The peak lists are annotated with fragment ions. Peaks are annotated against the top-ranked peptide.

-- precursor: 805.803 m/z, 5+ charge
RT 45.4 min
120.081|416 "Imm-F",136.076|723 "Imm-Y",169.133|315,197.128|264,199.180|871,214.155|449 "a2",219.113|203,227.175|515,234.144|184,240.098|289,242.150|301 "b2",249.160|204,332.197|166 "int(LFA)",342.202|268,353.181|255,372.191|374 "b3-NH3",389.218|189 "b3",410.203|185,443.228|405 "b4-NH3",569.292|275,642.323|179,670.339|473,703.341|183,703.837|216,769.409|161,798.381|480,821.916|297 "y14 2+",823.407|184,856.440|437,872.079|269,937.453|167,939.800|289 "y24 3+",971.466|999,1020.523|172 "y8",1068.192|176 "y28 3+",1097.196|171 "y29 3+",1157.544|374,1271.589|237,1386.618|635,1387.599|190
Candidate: QLFALYSGNDVTDISDDRFPKPPEIAN(+0.98)GYVEHLFR
Certainty: weak
Measured neutral mass: 4023.979 Da

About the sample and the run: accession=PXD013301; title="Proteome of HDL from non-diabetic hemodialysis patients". The biological material was derived from Homo sapiens. Digestion protease: trypsin. The measurements were made on Q Exactive.